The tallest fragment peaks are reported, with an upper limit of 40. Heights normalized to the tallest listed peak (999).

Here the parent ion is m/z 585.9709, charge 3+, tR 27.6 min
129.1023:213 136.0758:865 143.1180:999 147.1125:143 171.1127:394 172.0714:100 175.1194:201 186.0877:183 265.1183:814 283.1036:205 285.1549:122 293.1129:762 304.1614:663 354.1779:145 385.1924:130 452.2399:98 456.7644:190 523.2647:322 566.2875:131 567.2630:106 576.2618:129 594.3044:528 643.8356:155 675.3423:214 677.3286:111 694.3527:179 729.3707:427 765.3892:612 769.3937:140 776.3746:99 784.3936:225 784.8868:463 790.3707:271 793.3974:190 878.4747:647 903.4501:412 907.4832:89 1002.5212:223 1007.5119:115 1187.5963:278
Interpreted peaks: y1 +R = 175.1194, y2 +E = 304.1614, y5 +QKD = 675.3423, y6 +D = 790.3707, y7 +L = 903.4501, y8 +V = 1002.5212, y10 +GQ = 1187.5963, y10 2+ = 594.3044, y11 2+ +V = 643.8356, y13 2+ +GN = 729.3707, y14 2+ +Q = 793.3974, b2 +AV = 171.1127, y14-H2O 2+ = 784.3936, y14-NH3 2+ = 784.8868, a2 = 143.1180, internal GN = 172.0714, internal QG = 186.0877, internal VQG = 285.1549
Proposed sequence: AVQGNVGQVLDQKDER [0.99]
Calculated mass: 1754.8911 Da | Precursor error: -0.1 ppm | Intensity explained: 49% | Precursor neutral mass: 1754.891 Da | Order not fixed by the main ion series: A1-V2, G4-N5, G7-Q8, Q12-D14

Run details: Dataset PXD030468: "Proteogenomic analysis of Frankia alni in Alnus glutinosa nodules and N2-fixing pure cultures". Sample conditions: organism: Frankia alni; strain: ACN14a. Enzymatic digestion was performed using trypsin. For these measurements the instrument was Q Exactive HF.